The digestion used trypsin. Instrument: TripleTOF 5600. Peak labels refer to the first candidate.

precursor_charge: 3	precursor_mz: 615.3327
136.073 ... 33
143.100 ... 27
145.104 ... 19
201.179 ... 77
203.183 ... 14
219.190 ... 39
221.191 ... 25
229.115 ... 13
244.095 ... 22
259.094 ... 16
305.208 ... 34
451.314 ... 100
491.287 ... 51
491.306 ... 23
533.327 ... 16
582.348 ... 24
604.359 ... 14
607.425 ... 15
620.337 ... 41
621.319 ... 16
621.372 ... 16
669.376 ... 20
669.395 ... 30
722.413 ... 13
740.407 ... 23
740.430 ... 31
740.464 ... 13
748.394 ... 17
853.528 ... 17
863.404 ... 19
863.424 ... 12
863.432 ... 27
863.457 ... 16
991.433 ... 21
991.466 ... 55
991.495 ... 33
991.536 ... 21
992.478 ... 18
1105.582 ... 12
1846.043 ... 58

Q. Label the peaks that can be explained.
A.
| m/z | ion |
|---|---|
| 451.314 | y(1) |
| 491.287 | b(1) |
| 582.348 | y(2) |
| 620.337 | b(2) |
| 669.395 | y(3) |
| 722.413 | y(4)-H2O |
| 740.430 | y(4) |
| 748.394 | b(3) |
| 853.528 | y(5) |
| 863.424 | b(4) |
| 991.466 | b(5) |
| 992.478 | b(5) isotope |

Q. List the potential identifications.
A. {"[iTRAQ8plex]-WEQDQIASMK[iTRAQ8plex]": "secure, 99%"}

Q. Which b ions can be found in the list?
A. b1, b2, b3, b4 and b5.

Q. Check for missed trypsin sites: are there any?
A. There are none.

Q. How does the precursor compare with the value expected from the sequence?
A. From the calculated m/z, 615.3326, an error of +0.2 ppm follows.